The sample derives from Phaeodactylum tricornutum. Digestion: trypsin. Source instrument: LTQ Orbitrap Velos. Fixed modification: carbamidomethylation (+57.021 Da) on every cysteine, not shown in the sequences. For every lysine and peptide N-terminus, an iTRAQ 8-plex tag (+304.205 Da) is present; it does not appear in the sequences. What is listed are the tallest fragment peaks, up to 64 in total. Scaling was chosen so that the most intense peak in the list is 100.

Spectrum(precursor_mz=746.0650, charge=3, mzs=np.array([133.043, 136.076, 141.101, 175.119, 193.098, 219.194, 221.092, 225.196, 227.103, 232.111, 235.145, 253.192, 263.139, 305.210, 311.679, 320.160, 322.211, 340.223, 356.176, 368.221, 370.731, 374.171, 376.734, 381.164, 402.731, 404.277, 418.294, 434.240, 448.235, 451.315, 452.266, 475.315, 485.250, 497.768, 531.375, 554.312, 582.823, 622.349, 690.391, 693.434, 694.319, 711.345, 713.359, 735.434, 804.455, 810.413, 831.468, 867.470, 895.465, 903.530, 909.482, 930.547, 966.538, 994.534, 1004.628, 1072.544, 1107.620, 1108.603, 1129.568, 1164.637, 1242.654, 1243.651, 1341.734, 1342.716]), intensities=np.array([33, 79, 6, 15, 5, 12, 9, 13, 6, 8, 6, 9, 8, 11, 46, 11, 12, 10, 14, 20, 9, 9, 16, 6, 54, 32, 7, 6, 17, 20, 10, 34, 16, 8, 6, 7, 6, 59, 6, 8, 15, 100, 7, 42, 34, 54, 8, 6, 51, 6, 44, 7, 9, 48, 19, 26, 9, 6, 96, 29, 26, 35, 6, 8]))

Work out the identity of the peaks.
133.043 → imm(C(cam))
136.076 → imm(Y)
175.119 → y1
193.098 → internal-GY-CO
221.092 → internal-GY
227.103 → internal-PE
235.145 → internal-YV-CO
263.139 → internal-YV
305.210 → cleaved tag
320.160 → internal-GYV
356.176 → y5^2+
374.171 → internal-PEF
404.277 → b1
475.315 → b2
485.250 → y3
622.349 → b3
694.319 → y5-NH3
711.345 → y5
735.434 → b4
810.413 → y6
831.468 → b5-CH4SO
867.470 → a5
895.465 → b5
909.482 → y7
966.538 → a6
994.534 → b6
1072.544 → y8
1107.620 → b7
1129.568 → y9
1164.637 → b8
1242.654 → y10
1243.651 → y10 isotope
1341.734 → y11

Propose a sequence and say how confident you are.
{"VAM[+15.9949]LCVIGYVVPEFYR": 0.99}

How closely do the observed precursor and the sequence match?
Error in ppm: -0.3 (calculated m/z 746.0652).

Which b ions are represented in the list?
b1, b2, b3, b4, b5, b6, b7 and b8.

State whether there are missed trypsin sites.
None were missed.